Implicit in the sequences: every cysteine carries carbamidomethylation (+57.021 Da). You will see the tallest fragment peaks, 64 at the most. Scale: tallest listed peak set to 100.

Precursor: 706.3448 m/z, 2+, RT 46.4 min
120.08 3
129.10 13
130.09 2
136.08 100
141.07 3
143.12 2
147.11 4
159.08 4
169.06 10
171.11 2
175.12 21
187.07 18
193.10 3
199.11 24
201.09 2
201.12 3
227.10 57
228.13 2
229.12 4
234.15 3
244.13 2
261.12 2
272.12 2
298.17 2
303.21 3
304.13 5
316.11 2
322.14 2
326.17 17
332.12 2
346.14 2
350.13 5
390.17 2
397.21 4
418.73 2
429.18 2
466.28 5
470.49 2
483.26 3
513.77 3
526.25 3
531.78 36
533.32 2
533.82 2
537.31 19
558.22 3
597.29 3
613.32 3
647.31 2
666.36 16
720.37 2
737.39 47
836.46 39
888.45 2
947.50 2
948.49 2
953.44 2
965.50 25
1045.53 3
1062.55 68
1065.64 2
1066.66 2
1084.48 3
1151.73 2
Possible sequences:
1. EGYPEVAEAYKR (confidence 99%)
Modified residues: none; Formula: C63H94N16O21; Calculated monoisotopic mass: 1410.6779 Da; Precursor mass error: -2.1 ppm; Matched intensity: 88%; Observed mass: 1410.675 Da
Ion assignments: 136.08 is Y immonium, 143.12 is internal-VA-CO, 159.08 is a2, 169.06 is b2-H2O, 171.11 is internal-VA, 175.12 is y1, 187.07 is b2, 199.11 is internal-PE-CO, 201.09 is internal-AE, 201.12 is internal-EV-CO, 227.10 is internal-PE, 229.12 is internal-EV, 261.12 is internal-YP, 272.12 is internal-AEA, 303.21 is y2, 322.14 is a3, 326.17 is internal-PEV, 332.12 is b3-H2O, 350.13 is b3, 390.17 is internal-YPE, 397.21 is internal-PEVA, 418.73 is y7²⁺, 429.18 is b4-H2O, 466.28 is y3, 483.26 is y8²⁺, 526.25 is internal-PEVAE, 531.78 is y9²⁺, 537.31 is y4, 558.22 is b5-H2O, 597.29 is internal-PEVAEA, 613.32 is y10²⁺, 666.36 is y5, 720.37 is y6-NH3, 737.39 is y6, 836.46 is y7, 965.50 is y8, 1045.53 is y9-NH3, 1062.55 is y9

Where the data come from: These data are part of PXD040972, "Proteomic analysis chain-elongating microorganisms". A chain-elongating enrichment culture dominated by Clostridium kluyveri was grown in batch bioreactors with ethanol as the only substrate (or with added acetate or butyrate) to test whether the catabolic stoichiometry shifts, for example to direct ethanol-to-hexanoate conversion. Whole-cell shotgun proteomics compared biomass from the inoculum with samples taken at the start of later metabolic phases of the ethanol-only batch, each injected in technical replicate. Cell pellets lysed by bead beating in TEAB/NaDOC/B-PER, TCA precipitation, reduction, alkylation, trypsin digestion, HLB SPE; nanoLC C18 (EASY-nLC 1200) with Q Exactive Plus Orbitrap, DDA top 10, label-free quantification. Sample details: organism: Clostridium kluyveri-dominated enrichment culture; material: cell pellet; medium: mineral medium. Cleaved with trypsin. Acquired with HCD fragmentation.